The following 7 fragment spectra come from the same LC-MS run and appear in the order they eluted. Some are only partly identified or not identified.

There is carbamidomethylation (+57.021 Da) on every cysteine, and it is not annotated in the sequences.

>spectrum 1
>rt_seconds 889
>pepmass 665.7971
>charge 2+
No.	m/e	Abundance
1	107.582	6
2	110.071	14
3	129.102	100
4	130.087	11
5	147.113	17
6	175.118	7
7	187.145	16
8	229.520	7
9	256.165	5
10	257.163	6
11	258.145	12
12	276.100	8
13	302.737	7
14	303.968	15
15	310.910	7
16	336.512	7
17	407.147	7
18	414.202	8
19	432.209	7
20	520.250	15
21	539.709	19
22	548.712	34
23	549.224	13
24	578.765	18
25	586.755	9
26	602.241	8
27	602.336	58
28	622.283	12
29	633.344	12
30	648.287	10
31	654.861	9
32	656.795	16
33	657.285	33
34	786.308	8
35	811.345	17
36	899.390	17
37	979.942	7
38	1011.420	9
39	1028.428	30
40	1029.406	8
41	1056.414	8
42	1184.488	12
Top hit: SSKELEDMNQK, carrying a sodium ion in place of a proton (+21.982 Da) at an undetermined site [90%]
Explained peaks:
129.102	y1-H2O
130.087	y1-NH3
147.113	y1
258.145	y2-NH3
414.202	b4-H2O
432.209	b4
520.250	y4
578.765	y9++
622.283	y10++
656.795	prec-H2O++
657.285	prec-NH3++
786.308	y6
811.345	b7
899.390	y7
1028.428	y8
1184.488	b10

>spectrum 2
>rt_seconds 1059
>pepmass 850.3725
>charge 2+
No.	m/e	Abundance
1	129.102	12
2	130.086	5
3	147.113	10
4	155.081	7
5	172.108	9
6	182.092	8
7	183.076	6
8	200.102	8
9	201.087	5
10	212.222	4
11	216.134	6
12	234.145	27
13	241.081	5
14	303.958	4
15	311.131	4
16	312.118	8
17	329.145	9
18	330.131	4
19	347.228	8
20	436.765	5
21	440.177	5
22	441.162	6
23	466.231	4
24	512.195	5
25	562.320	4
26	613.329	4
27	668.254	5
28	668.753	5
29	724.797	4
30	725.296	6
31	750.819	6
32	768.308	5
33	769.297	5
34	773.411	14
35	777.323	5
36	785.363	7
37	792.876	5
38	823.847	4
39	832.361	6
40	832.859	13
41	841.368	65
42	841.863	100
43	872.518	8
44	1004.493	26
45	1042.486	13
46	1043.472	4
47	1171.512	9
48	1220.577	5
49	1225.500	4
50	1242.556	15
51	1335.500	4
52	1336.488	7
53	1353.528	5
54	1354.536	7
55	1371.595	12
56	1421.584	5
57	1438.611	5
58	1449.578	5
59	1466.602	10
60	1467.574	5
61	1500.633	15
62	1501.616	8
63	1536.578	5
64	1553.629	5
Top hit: QAEEAEEQSNTNLSK plus a sodium ion in place of a proton (+21.982 Da), site not determined [90%]
Explained peaks:
129.102	y1-H2O
130.086	y1-NH3
147.113	y1
172.108	a2
182.092	b2-H2O
183.076	b2-NH3
200.102	b2
201.087	internal AE
216.134	y2-H2O
234.145	y2
311.131	b3-H2O
312.118	b3-NH3
329.145	b3
330.131	internal AEE
347.228	y3
440.177	b4-H2O
441.162	b4-NH3
512.195	b5-NH3
562.320	y5
750.819	y13++
841.368	prec-H2O++
841.863	prec-NH3++
1042.486	y9
1171.512	y10
1242.556	y11
1335.500	b12-H2O
1336.488	b12-NH3
1353.528	b12
1354.536	b12 M+1
1371.595	y12
1438.611	a13
1449.578	b13-NH3
1466.602	b13
1500.633	y13
1553.629	b14

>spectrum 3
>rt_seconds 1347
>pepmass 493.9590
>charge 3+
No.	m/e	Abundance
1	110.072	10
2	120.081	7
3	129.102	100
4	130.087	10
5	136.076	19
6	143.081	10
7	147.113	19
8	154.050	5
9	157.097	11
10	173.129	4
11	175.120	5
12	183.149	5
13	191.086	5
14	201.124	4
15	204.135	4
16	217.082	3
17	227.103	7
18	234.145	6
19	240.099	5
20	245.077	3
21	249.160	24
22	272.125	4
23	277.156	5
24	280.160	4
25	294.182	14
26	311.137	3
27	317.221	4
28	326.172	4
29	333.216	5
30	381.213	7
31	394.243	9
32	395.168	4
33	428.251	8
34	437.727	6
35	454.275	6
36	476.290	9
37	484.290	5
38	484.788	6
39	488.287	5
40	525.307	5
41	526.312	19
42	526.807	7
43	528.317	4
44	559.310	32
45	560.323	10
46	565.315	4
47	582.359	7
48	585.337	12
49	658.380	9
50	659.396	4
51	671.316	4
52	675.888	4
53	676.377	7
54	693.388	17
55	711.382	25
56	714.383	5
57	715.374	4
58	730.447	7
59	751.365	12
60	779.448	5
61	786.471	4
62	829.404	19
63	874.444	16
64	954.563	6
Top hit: KVVKGQDLTYSLK selected as M+1 [50%]; or RHLQRPSLASVSK selected as M+1 [15%]
Explained peaks (best match):
129.102	y1-H2O
130.087	y1-NH3
136.076	imm(Y)
147.113	y1
476.290	b9-H2O++
675.888	y12++

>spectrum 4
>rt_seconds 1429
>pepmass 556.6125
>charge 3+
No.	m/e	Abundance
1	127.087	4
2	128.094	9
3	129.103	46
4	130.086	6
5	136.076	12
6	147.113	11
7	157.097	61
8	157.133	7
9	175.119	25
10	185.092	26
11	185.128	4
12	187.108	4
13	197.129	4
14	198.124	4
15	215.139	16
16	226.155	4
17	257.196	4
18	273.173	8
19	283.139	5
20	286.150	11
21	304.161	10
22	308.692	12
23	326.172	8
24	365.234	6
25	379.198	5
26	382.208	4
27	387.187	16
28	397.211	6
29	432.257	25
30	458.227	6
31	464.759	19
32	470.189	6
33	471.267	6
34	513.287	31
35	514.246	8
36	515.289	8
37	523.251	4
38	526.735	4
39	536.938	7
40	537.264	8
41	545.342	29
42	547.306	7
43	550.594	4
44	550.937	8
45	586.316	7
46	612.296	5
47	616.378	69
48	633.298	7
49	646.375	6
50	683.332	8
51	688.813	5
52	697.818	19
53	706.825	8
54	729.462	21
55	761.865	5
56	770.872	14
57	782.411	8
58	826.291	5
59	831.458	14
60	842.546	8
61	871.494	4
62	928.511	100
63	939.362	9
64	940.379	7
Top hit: LRQENMELAERLK, carrying a calcium ion in place of two protons (+37.947 Da) at an undetermined site [40%]
Explained peaks:
127.087	b2-NH3++
129.103	y1-H2O
130.086	y1-NH3
147.113	y1
273.173	y4++
308.692	y5++
365.234	y6++
470.189	b7++
514.246	y8++
526.735	b8++
545.342	y4
550.937	prec-NH3+++
616.378	y5
729.462	y6
939.362	b7

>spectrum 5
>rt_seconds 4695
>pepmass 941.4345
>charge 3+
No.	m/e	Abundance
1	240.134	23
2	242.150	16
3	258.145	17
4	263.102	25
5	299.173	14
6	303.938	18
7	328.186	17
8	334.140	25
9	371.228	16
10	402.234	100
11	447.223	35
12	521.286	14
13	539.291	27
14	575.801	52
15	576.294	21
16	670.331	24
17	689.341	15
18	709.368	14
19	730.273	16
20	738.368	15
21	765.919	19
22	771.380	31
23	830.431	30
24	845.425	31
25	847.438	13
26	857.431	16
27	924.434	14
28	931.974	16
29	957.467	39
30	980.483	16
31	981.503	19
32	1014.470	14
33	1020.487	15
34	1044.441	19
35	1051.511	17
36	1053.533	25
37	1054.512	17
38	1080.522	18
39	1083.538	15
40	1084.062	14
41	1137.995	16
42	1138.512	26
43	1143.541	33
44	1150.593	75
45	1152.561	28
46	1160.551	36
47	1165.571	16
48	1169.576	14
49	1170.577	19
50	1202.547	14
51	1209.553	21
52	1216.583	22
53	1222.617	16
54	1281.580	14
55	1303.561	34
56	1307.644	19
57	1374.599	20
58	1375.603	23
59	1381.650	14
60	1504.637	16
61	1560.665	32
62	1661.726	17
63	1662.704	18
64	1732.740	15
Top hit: LAFDVGLQEDATGEACWWTMHPASK selected as M+2 [99%]
Share of listed intensity explained: 36%
Explained peaks:
299.173	internal GLQ
334.140	internal AFD
402.234	y4
447.223	b4
521.286	y5-H2O
539.291	y5
670.331	y6
771.380	y7
957.467	y8
1044.441	y18-NH3++
1137.995	y20++
1143.541	y9
1303.561	y10
1374.599	y11
1375.603	y11 M+1
1560.665	y13
1661.726	y14
1732.740	y15

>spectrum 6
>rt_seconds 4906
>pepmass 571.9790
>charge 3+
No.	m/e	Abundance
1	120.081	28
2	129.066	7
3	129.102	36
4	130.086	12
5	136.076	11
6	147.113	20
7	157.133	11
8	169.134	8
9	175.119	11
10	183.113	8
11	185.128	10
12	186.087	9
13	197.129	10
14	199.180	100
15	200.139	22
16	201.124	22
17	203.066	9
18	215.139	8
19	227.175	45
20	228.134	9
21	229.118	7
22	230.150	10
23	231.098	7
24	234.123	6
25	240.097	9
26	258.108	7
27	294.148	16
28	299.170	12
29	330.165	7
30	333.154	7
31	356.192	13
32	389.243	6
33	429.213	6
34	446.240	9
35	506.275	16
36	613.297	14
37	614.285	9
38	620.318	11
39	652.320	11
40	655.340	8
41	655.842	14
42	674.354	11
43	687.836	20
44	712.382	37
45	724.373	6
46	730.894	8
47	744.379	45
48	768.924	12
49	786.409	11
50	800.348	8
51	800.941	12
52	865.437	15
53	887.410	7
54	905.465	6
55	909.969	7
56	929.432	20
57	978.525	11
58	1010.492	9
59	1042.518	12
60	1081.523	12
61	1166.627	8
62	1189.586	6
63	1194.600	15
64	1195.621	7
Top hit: ILLANFLAQTEALM(ox)K with a sodium ion in place of a proton (+21.982 Da) (unlocalised) [90%]
Explained peaks:
120.081	imm(F)
129.102	y1-H2O
130.086	y1-NH3
147.113	y1
199.180	a2
227.175	b2
230.150	y2-CH4SO
294.148	y2
299.170	internal LAN
333.154	internal ANF
446.240	internal LANF
620.318	y11-CH4SO++
652.320	y11++
655.842	y12-CH4SO++
687.836	y12++
712.382	y13-CH4SO++
744.379	y13++
865.437	y8-CH4SO
929.432	y8
978.525	y9-CH4SO
1042.518	y9
1189.586	y10

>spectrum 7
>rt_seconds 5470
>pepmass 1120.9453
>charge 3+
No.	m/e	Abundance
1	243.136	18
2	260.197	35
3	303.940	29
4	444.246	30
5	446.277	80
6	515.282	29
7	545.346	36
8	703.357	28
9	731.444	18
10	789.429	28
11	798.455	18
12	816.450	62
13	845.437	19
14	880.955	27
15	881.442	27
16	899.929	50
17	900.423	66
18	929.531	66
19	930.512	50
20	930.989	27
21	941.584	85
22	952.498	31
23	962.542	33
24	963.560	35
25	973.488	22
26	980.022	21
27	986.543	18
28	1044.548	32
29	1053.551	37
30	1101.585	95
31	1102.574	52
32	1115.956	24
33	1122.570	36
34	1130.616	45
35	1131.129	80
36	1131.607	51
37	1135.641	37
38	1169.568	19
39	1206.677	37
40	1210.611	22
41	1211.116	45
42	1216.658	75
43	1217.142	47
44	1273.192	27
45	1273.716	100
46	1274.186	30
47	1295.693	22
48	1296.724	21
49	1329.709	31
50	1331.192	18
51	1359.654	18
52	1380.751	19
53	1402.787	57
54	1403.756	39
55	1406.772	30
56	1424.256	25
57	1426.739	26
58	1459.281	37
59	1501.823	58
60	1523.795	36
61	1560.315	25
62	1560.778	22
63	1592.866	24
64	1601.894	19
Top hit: KLSDASTLIGDPVELQAVVEGFQPISVVWLK plus a sodium ion in place of a proton (+21.982 Da), site not determined [90%]
Explained peaks:
260.197	y2
444.246	b4
446.277	y3
515.282	b5
545.346	y4
703.357	b7
731.444	y6
816.450	b8
845.437	b16++
880.955	b17++
929.531	b9
941.584	y8
980.022	b19++
986.543	b10
1044.548	b20++
1101.585	b11
1130.616	y20++
1210.611	b23++
1211.116	b23++ M+1
1216.658	y22++
1273.192	y23++
1273.716	y11
1329.709	y24++
1402.787	y12
1459.281	y27++
1501.823	y13
1560.315	y29++

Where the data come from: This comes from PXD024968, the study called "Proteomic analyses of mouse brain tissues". Species: Mus musculus. Digestion: trypsin. Instrument: Q Exactive HF; fragmentation: HCD.